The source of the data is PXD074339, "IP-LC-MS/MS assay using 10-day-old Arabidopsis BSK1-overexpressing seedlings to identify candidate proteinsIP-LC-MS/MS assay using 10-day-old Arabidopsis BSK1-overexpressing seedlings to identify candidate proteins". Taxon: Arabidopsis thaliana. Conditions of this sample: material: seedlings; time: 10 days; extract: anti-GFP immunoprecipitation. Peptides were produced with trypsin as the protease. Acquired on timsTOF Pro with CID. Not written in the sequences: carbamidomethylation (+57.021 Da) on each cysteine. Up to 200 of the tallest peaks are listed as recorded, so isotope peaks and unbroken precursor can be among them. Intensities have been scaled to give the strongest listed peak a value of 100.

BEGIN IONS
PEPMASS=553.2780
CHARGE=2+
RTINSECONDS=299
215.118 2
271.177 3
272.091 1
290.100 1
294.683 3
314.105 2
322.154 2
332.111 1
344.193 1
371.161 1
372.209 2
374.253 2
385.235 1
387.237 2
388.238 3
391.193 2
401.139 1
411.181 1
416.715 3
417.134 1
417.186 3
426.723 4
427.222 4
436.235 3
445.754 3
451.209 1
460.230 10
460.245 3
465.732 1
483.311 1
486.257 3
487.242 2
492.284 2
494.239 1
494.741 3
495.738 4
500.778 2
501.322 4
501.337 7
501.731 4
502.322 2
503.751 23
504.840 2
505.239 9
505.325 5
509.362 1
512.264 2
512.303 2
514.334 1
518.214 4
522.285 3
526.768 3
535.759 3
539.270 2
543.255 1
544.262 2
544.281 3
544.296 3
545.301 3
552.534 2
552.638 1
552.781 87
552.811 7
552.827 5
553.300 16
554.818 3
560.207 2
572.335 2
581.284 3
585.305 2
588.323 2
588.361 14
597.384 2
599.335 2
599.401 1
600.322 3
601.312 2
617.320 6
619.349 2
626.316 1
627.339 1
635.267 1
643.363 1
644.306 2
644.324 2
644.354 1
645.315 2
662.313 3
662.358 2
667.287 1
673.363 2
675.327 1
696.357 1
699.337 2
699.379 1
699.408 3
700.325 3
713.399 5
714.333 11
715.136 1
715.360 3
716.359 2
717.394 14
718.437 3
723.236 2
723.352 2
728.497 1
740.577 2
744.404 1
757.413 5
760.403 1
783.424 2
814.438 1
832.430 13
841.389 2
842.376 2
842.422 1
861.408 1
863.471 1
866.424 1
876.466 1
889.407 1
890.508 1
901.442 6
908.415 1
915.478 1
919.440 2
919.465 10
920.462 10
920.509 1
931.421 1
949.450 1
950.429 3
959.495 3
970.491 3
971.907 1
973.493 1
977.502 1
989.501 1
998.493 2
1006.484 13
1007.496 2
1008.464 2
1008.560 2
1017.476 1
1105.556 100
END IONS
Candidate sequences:
1. VSSDESPTKR, probability 99%
Mods: none
Backbone bonds with an ion: 6 of 9
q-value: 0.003
Neutral mass: 1104.541 Da
Fragment assignments: y4 501.322; y5 588.361; y5^2 294.683; y6 717.394; y7 832.430; y7^2 416.715; y8 919.440; y8^2 460.230; y9 1006.484; y9^2 503.751; b5 518.214; y3-NH3 387.237; y4-H2O 483.311; y6-H2O 699.379; y8-H2O 901.442; y9-H2O^2 494.741; b4-H2O 371.161; precursor-H2O^2 544.281; precursor 1105.556; int. SSD-H2O 272.091; int. SSD 290.100; int. SDE 332.111; y4+i 502.322; y9+i 1007.496